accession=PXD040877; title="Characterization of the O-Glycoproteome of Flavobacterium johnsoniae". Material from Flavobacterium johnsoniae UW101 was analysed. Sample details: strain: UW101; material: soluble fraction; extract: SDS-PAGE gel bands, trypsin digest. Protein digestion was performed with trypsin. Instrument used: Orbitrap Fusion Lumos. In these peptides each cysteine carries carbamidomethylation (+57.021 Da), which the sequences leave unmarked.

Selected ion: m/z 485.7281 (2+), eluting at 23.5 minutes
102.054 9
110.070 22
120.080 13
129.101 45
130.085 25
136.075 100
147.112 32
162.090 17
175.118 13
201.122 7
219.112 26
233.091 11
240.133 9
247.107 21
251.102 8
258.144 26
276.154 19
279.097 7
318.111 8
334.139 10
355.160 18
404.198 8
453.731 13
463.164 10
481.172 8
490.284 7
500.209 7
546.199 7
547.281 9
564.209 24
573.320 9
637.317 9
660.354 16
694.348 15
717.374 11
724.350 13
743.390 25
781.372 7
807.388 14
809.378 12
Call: [Delta:H(2)C(2)]-YGSM[Oxidation]TIEK [0.85]
Modified residues: an acetaldehyde adduct on the N-terminus and oxidation on M4
Intensity explained: 68%
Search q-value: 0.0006
Source protein: Ferrochelatase (hemH, A5FLE0)
Location: 97-104
Species: Flavobacterium johnsoniae
Observed mass: 969.442 Da
Residues whose order the peaks leave open: T5-I6
Assignments: 147.112 (y1), 276.154 (y2), 490.284 (y4), 637.317 (y5), 724.350 (y6), 781.372 (y7), 247.107 (b2), 334.139 (b3), 481.172 (b4), 129.101 (y1-H2O), 130.085 (y1-NH3), 258.144 (y2-H2O), 573.320 (y5-CH4SO), 660.354 (y6-CH4SO), 717.374 (y7-CH4SO), 463.164 (b4-H2O), 564.209 (b5-H2O), 162.090 (a1), 219.112 (a2), 453.731 (precursor-CH4SO++), 102.054 (immonium E), 136.075 (immonium Y)